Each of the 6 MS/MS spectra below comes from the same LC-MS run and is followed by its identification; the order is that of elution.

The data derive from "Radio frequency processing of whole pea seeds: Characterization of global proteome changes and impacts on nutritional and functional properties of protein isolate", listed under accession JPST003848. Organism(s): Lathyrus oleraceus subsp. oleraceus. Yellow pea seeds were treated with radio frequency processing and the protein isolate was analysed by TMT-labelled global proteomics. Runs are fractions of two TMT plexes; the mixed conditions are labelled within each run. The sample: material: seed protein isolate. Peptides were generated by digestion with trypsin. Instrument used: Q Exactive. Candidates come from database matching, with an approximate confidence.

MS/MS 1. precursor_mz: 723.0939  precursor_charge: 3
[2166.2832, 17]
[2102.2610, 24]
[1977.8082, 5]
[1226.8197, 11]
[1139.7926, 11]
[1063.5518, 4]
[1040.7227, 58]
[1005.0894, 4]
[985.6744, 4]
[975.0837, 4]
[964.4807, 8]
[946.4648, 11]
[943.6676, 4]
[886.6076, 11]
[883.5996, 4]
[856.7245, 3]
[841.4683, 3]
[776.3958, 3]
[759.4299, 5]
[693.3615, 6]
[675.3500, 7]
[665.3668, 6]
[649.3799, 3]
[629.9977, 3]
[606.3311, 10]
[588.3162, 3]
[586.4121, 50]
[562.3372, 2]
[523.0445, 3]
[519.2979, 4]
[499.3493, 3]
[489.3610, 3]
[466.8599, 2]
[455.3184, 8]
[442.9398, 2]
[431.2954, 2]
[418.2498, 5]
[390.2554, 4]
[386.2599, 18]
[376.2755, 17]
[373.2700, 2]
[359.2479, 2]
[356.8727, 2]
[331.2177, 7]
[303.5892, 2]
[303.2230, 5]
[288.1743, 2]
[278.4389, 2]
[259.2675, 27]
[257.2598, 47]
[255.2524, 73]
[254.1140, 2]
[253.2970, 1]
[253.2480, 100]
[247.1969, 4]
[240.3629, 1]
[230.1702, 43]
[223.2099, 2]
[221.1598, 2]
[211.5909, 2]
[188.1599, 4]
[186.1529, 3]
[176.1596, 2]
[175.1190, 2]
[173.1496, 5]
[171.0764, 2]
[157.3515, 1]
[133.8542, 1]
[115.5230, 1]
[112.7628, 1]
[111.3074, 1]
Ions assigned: intact tag = 230.17, a1 = 303.22, b1 = 331.22, y1-NH3 = 359.25, y1 = 376.28, a2 = 390.26, b2 = 418.25, y2 = 489.36, b3 = 519.30, y3 = 586.41, b4-H2O = 588.32, b4 = 606.33, a5 = 665.37, b5-H2O = 675.35, b5 = 693.36, b6-CH4SO = 776.40, y4 = 943.67, b8-CH4SO = 964.48, y5 = 1040.72, b9-CH4SO = 1063.55, y6 = 1139.79, y7 = 1226.82
Proposed peptide: [+229.1629]-TSTSSM[+15.9949]TSVPK[+229.1629]PLK[+229.1629] 99%
Formula: C86[13C]12H170N19[15N]3O29S; Bond coverage: 12 of 13; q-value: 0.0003; Species: Pisum sativum

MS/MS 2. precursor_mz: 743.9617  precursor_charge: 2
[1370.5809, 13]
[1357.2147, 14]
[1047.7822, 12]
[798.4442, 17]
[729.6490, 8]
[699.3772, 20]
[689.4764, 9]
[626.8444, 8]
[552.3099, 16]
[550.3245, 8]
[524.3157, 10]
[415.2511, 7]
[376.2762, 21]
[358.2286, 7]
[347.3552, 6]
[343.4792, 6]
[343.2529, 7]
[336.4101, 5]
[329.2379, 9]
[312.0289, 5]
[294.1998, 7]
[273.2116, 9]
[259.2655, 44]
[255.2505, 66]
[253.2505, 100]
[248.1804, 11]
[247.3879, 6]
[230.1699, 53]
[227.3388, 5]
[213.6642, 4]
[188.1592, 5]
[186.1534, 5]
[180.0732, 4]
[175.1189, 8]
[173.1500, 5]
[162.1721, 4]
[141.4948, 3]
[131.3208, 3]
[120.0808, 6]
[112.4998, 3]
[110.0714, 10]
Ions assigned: imm(H) = 110.07, imm(F) = 120.08, intact tag = 230.17, a1 = 273.21, b2 = 358.23, y1 = 376.28, b3 = 415.25, a4 = 524.32, b4 = 552.31, y4 = 689.48, b5 = 699.38, b6 = 798.44
Proposed peptide: [+229.1629]-AGGHFVISIK[+229.1629] 99%
Formula: C64[13C]8H117N15[15N]2O16; Bond coverage: 6 of 9; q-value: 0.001

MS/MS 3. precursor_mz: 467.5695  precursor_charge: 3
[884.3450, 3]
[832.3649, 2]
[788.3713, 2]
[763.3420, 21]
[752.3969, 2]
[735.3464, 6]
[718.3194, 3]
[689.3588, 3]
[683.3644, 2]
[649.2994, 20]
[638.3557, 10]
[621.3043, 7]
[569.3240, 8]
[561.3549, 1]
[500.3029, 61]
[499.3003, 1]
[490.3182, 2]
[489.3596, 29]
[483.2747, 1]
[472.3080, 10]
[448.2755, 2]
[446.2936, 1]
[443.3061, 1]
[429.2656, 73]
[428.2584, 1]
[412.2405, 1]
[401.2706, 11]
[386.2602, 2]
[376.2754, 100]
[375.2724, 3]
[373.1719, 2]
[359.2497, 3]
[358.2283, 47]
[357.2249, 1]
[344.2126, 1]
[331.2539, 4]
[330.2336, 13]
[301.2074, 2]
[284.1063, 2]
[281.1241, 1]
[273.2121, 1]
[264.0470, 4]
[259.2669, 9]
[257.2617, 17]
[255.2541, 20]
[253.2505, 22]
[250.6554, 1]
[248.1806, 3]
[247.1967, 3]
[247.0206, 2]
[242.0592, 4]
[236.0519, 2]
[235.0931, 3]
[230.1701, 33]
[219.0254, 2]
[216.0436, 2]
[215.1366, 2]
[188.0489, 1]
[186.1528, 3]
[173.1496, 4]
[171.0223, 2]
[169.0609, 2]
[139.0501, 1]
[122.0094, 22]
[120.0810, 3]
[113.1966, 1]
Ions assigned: intact tag = 230.17, C[+45.9877]N-CO internal = 236.05, C[+45.9877]N internal = 264.05, a1 = 330.23, b1 = 358.23, y1-NH3 = 359.25, y1 = 376.28, a2 = 401.27, b2-NH3 = 412.24, b2 = 429.27, a3 = 472.31, b3-NH3 = 483.27, y2 = 489.36, b3 = 500.30, a4 = 621.30, y3 = 638.36, b4 = 649.30, a5 = 735.35, y4 = 752.40, b5 = 763.34
Proposed peptide: [+229.1629]-QAAC[+45.9877]NC[+45.9877]LK[+229.1629] 90%

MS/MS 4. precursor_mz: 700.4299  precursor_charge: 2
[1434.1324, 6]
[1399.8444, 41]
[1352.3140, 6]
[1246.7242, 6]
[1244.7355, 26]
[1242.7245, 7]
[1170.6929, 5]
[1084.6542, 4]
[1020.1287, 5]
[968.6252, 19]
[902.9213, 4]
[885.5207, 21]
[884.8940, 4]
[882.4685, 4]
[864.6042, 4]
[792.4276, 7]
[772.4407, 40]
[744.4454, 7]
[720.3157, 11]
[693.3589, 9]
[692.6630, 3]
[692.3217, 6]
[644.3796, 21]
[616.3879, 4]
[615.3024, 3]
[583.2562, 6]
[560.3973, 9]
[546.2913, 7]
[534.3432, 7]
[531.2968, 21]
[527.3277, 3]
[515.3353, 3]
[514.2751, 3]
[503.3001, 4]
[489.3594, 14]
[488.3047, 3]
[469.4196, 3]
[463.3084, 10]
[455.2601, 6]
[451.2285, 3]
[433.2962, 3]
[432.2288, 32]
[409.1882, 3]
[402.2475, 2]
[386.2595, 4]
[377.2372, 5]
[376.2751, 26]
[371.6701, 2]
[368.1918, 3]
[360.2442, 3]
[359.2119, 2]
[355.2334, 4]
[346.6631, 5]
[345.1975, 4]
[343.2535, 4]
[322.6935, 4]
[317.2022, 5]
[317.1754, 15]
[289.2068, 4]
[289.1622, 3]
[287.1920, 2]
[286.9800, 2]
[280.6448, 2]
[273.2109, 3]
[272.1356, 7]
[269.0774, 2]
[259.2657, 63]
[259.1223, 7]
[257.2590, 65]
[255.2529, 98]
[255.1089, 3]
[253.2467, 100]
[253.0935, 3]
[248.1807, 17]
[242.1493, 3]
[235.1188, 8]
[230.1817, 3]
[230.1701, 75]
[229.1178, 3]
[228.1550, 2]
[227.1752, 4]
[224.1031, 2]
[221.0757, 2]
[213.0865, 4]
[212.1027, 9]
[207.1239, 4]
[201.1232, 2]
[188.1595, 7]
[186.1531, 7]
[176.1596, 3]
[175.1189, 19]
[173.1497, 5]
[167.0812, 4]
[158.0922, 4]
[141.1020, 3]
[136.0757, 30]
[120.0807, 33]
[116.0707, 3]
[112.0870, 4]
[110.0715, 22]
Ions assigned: imm(R-NH3) = 112.09, y1-NH3 = 158.09, y1 = 175.12, intact tag = 230.17, y2-NH3 = 272.14, y2 = 289.16, a1 = 289.21, b1 = 317.20, y3 = 402.25, b2 = 432.23, a3 = 503.30, y4 = 515.34, b3 = 531.30, a4 = 616.39, b4 = 644.38, a5 = 744.45, b5 = 772.44, b6 = 885.52, y8 = 968.63, prec = 1399.84
Proposed peptide: [+229.1629]-SDVLQLLLNR 99%
Formula: C59[13C]4H111N16[15N]O18; Bond coverage: 9 of 9; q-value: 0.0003; Species: Pisum sativum

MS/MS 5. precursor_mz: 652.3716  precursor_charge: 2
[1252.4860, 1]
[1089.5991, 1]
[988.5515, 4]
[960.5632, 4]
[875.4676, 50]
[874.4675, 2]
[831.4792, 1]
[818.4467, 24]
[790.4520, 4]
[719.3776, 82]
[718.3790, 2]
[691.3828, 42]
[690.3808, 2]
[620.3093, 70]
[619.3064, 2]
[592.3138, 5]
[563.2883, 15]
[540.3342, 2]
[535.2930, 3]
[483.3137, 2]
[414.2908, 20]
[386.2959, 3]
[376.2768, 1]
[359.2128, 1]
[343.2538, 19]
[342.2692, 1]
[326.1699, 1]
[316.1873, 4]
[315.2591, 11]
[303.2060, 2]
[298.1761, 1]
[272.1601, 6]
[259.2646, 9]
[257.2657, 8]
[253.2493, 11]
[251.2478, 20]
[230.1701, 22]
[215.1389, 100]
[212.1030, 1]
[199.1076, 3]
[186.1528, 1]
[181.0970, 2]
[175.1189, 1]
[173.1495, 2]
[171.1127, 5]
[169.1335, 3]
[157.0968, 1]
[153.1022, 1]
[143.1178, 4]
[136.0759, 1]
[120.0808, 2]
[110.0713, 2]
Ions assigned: GL-CO internal = 143.12, GV internal = 157.10, GL internal = 171.11, TP-H2O internal = 181.10, TP internal = 199.11, y2 = 215.14, intact tag = 230.17, GLT internal = 272.16, y3-H2O = 298.18, a1 = 315.26, y3 = 316.19, b1 = 343.25, a2 = 386.30, b2 = 414.29, a3 = 535.29, b3 = 563.29, a4 = 592.31, b4 = 620.31, a5 = 691.38, b5 = 719.38, a6 = 790.45, b6 = 818.45, b7 = 875.47, a8 = 960.56, b8 = 988.55, b9 = 1089.60
Proposed peptide: [+229.1629]-LAC[+45.9877]GVVGLTPV 90%

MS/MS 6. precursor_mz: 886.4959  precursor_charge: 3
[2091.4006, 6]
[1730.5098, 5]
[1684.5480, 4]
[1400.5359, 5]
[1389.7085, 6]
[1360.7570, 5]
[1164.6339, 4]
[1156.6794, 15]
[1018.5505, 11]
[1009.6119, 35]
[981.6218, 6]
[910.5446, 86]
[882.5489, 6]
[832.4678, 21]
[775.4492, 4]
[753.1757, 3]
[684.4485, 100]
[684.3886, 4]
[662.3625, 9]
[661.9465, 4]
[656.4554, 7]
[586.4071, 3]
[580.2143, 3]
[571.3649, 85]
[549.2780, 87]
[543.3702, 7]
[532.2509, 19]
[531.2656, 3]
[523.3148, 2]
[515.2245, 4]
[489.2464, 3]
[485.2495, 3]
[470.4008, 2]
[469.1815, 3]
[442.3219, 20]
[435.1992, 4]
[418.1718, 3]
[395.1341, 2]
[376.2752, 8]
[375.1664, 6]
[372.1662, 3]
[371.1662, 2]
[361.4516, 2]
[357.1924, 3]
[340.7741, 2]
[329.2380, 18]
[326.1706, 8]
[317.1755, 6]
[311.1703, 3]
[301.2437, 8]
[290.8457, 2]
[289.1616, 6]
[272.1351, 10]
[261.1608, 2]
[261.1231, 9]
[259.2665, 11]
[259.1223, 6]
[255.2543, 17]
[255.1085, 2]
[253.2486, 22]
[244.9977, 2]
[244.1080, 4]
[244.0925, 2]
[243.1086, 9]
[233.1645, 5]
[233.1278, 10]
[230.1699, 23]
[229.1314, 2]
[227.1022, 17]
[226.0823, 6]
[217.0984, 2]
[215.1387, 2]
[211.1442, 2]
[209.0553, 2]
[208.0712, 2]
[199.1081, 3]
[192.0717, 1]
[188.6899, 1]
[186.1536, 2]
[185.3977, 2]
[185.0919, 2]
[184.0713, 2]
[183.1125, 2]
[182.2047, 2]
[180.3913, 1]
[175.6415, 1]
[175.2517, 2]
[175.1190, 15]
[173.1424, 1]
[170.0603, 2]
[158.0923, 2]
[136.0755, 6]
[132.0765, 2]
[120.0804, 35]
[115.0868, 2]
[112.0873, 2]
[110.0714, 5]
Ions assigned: imm(R-NH3) = 112.09, imm(F) = 120.08, imm(Y) = 136.08, y1-NH3 = 158.09, y1 = 175.12, PE-CO internal = 199.11, LP internal = 211.14, PE internal = 227.10, intact tag = 230.17, PY-CO internal = 233.13, FI-CO internal = 233.16, NQ internal = 243.11, WG internal = 244.11, PY internal = 261.12, FI internal = 261.16, y2-NH3 = 272.14, y2 = 289.16, a1 = 301.24, PEV internal = 326.17, b1 = 329.24, WGL internal = 357.19, GANQ internal = 371.17, QWG internal = 372.17, PYN internal = 375.17, y3-NH3 = 435.20, b2 = 442.32, QWGL internal = 485.25, y4-H2O = 531.27, y4-NH3 = 532.25, a3 = 543.37, y4 = 549.28, b3 = 571.36, a4 = 656.46, y5 = 662.36, b4 = 684.45, y6 = 775.45, y7 = 832.47, a6 = 882.55, b6 = 910.54, a7 = 981.62, b7 = 1009.61, y8 = 1018.55, b8 = 1156.68
Proposed peptide: [+229.1629]-VLELPEVFIGANQWGLIPYNR 99%
Formula: C123[13C]4H194N29[15N]O32; Bond coverage: 14 of 20; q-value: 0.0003; Species: Pisum sativum